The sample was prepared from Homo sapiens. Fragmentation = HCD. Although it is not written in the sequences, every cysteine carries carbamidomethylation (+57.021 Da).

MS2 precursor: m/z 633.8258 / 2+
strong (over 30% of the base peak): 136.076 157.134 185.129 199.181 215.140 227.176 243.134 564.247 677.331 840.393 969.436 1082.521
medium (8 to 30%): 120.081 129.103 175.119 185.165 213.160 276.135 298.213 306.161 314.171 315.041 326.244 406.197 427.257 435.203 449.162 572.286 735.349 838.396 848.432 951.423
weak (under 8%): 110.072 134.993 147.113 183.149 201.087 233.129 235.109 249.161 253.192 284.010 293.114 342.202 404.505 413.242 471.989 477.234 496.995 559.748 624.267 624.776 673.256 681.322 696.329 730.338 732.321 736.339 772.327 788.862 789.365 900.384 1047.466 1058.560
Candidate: AIIEYLEEMR
Conf.: 0.99
Next best: none found
Modifications: none
Error: +3.5 ppm
Explained intensity: 73%
Bonds covered: 8 of 9
Protein match: Maleylacetoacetate isomerase (GSTZ1, O43708)
Protein positions: 74-83
Taxon: Homo sapiens
Ions assigned: [(136.076, "imm(Y)"), (157.134, "a2"), (175.119, "y1"), (185.129, "b2"), (199.181, "int(II-CO)"), (215.140, "int(IE-CO)"), (227.176, "int(II)"), (243.134, "int(IE)"), (293.114, "int(EY)"), (298.213, "b3"), (306.161, "y2"), (406.197, "int(IEY)"), (427.257, "b4"), (435.203, "y3"), (564.247, "y4"), (677.331, "y5"), (840.393, "y6"), (951.423, "y7-H2O"), (969.436, "y7"), (1082.521, "y8")]